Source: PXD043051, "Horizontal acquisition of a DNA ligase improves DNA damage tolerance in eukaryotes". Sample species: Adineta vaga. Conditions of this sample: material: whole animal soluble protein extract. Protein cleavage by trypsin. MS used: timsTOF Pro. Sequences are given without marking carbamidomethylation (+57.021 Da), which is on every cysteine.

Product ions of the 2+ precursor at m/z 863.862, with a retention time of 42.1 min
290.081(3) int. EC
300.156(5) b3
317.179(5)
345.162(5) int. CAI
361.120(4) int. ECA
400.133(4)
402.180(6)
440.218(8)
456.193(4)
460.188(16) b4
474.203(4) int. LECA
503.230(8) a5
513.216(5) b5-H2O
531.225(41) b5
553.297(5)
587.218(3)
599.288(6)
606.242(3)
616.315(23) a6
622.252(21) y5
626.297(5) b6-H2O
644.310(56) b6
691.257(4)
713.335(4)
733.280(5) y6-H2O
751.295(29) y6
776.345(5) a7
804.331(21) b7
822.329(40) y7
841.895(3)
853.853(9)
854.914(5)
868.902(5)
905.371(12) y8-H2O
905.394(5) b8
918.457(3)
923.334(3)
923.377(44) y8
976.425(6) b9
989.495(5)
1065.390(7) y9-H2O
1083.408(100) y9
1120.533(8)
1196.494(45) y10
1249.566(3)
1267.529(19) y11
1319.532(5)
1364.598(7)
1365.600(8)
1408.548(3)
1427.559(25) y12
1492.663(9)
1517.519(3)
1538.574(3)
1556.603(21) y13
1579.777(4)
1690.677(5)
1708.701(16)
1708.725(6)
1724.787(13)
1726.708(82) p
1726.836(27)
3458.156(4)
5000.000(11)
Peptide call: GLECAICTAECEDAK
Estimated probability: 0.99
Mods: only the fixed ones
Elemental formula: C67H111N19O28S3
Matched intensity: 75%
Bonds covered: 9 of 14
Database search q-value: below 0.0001
Neutral mass: 1725.709 Da
Order not shown by the fragments: G1-L2, C11-K15